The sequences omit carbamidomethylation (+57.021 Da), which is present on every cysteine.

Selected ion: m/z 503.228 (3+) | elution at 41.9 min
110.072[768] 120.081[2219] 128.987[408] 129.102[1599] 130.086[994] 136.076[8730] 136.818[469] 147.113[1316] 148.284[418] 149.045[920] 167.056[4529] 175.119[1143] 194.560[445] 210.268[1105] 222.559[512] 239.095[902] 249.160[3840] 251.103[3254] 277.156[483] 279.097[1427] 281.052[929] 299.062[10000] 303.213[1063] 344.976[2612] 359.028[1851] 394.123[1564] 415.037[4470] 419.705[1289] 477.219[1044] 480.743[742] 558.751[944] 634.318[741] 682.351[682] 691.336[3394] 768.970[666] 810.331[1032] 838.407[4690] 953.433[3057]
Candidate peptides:
#1 YIDYDFGSDEKR, probability 99%
PTMs: none
Formula: C67H94N16O24
Intensity explained: 51%
Backbone bonds with an ion: 8 of 11
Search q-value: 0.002
Order taken from the database: Y1-I2, S8-E10
Assigned peaks: 120.081 is F immonium, 136.076 is Y immonium, 175.119 is y1+, 249.160 is a2+, 251.103 is internal DY-CO, 277.156 is b2+, 279.097 is internal DY, 303.213 is y2+, 394.123 is internal DYD, 419.705 is y7++, 477.219 is y8++, 558.751 is y9++, 634.318 is y5+, 691.336 is y6+, 838.407 is y7+, 953.433 is y8+

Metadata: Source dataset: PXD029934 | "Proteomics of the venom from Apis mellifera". The origin of the sample is Apis mellifera. Crude venom squeezed from glands and reservoirs into water; reduced, alkylated, trypsin-digested, desalted on C18; nano-LC on Acclaim PepMap C18 (123 min gradient) with Q Exactive HF-X, label-free data-dependent acquisition. Sample details: material: crude venom. The protein sample was treated with trypsin for digestion. Spectrometer: Q Exactive HF-X.